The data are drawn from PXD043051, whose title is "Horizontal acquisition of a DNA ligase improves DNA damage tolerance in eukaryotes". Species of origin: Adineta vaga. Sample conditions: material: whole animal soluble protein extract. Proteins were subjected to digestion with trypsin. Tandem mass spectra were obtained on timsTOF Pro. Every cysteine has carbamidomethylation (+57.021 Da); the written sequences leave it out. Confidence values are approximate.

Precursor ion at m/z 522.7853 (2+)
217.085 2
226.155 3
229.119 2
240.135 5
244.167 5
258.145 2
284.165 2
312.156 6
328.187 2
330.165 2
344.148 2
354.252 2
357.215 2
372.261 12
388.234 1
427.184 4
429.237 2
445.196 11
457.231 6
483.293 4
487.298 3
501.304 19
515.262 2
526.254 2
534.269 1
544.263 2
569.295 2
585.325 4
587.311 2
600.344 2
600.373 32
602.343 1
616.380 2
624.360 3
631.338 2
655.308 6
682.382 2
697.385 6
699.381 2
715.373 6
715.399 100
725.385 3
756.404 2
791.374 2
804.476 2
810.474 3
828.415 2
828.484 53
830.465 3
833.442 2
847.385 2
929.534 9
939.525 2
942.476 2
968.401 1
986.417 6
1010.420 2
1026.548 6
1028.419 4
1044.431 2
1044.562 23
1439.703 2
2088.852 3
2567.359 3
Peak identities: 715.399 y6+ | 828.484 y7+ | 600.373 y5+ | 1044.562 p+ | 501.304 y4+ | 372.261 y3+ | 445.196 b4+ | 929.534 y8+ | 457.231 LDVE internal | 697.385 y6-H2O+ | 312.156 b3-H2O+ | 244.167 y2+ | 240.135 EK-H2O internal | 427.184 b4-H2O+ | 483.293 y4-H2O+ | 810.474 y7-H2O+ | 226.155 y2-H2O+ | 217.085 b2+ | 330.165 b3+ | 344.148 DVE internal | 258.145 EK internal | 328.187 LDV internal | 229.119 LD internal | 526.254 b5-H2O+ | 544.263 b5+ | 357.215 VEK internal | 354.252 y3-H2O+ | 429.237 TLDV internal
Ranked matches:
* DTLDVEKPK, probability 0.99
Monoisotopic mass: 1043.5499 Da
Explained intensity: 78%
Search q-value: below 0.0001
Neutral mass: 1043.556 Da